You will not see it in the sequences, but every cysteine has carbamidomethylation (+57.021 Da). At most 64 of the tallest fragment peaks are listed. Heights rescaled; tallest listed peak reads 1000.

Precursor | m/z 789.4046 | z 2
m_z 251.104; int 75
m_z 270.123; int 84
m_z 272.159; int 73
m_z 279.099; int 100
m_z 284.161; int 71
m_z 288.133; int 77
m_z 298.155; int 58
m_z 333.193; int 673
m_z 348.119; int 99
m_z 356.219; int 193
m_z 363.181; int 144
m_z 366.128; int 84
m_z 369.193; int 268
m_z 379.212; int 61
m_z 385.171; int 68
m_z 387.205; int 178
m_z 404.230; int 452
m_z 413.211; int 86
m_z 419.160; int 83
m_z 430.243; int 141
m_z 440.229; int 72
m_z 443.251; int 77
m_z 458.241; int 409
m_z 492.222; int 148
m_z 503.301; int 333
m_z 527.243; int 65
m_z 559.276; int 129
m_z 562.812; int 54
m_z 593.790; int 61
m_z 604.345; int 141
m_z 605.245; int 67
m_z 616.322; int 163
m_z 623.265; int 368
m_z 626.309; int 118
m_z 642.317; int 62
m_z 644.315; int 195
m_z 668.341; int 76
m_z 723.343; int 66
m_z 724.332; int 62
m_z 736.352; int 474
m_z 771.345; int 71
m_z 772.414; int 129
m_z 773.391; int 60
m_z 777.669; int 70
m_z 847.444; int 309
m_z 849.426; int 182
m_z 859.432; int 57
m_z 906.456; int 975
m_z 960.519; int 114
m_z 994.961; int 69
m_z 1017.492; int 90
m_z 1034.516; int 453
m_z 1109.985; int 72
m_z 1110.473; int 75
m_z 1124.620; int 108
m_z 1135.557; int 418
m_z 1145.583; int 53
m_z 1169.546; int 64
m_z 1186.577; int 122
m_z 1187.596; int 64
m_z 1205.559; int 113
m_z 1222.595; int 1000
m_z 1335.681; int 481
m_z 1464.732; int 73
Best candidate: IEISTQGLLMEGMR, probability 0.99
Calculated mass: 1576.7953 Da | Explained intensity: 47% | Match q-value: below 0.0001
Peak annotations: 1222.60: y11 | 906.46: y8 | 1335.68: y12 | 736.35: y6 | 1034.52: y9 | 1135.56: y10 | 623.27: y5 | 356.22: b3 | 849.43: y7 | 492.22: y4 | 363.18: y3 | 559.28: y10-H2O 2+ | 1205.56: y11-NH3 | 1017.49: y9-NH3 | 443.25: b4 | 668.34: y12 2+ | 1464.73: y13

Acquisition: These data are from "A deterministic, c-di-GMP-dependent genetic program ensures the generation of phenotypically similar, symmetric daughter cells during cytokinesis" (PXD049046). Organism(s): Myxococcus xanthus. Experimental condition: material: cells; treatment: biotin 100 µM and cephalexin 35 µg/ml; time: 4 h; medium: 1% CTT liquid medium; extract: streptavidin enrichment of biotinylated proteins, on-bead tryptic digest. Protease used: trypsin. Tandem mass spectra were obtained on Orbitrap Exploris 480 by means of HCD fragmentation.